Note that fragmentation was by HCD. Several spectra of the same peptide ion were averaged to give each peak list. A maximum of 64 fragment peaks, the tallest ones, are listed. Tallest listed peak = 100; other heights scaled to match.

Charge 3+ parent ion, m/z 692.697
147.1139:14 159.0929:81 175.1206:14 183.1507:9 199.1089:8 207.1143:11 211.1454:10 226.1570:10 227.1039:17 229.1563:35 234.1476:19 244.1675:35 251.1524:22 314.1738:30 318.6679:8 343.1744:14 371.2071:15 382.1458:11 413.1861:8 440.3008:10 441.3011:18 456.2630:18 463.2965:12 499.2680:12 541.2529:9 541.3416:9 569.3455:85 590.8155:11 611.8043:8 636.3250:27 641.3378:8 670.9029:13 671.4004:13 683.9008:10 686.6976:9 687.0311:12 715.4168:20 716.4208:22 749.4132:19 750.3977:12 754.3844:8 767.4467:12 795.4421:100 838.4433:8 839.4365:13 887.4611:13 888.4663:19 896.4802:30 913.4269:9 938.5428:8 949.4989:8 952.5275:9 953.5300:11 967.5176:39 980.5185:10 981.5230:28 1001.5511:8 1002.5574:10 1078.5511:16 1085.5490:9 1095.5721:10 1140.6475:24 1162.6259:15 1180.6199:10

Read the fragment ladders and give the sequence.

Precursor m/z = 692.697, charge = 3+, neutral mass = 2075.069 Da.

y ions in order from the C-terminus, measured from water plus a proton (19.018):
y1 147.1139: +128.0961 = K
y2 234.1476: +87.0337 = S
y3 371.2071: +137.0595 = H
y4 499.2680: +128.0609 = Q
y5 636.3250: +137.0570 = H
y6 749.4132: +113.0882 = L/I
y7 896.4802: +147.0670 = F
y8 967.5176: +71.0374 = A
y9 1095.5721: +128.0545 = Q
The last y ion falls 980.50 short of MH+, which corresponds to a stretch of undetermined residues

Reading from the N-terminal end, the b series starts at a proton (1.007):
b(n) 343.1744: +342.1671 = possibly R + W (order not shown)
b(n) 456.2630: +113.0886 = L/I
b(n) 569.3455: +113.0825 = L/I
b(n) 795.4421: +226.0966 = possibly E + P (order not shown)
b(n) 981.5230: +186.0809 = W
b(n) 1180.6199: +199.0969 = possibly A + Q (order not shown)

These steps get as far as <gap 342.1671>LL<gap 226.0966>WQAFLHQHSK, leaving the gaps open. I and L are not distinguished.

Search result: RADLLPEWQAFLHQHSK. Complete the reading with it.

RAD accounts for the 342.1671 gap (calc. 342.165).
PE accounts for the 226.0966 gap (calc. 226.095).
The peptide's calculated mass is 2075.070 Da.

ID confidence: firm, 99%
Labelled peaks: 147.1139 -> y1 | 234.1476 -> y2 | 371.2071 -> y3 | 499.2680 -> y4 | 636.3250 -> y5 | 318.6679 -> y5++ | 749.4132 -> y6 | 896.4802 -> y7 | 967.5176 -> y8 | 1095.5721 -> y9 | 641.3378 -> y10++ | 754.3844 -> y12++ | 343.1744 -> b3 | 456.2630 -> b4 | 569.3455 -> b5 | 795.4421 -> b7 | 981.5230 -> b8 | 1180.6199 -> b10 | 590.8155 -> b10++ | 949.4989 -> y8-H2O | 1078.5511 -> y9-NH3 | 1162.6259 -> b10-H2O | 767.4467 -> a7 | 953.5300 -> a8 | 686.6976 -> precursor-H2O+++ | 687.0311 -> precursor-NH3+++ | 183.1507 -> int LP-CO | 199.1089 -> int PE-CO | 211.1454 -> int LP | 227.1039 -> int PE | 251.1524 -> int LH | 413.1861 -> int PEW | 541.2529 -> int PEWQ | 159.0929 -> imm(W)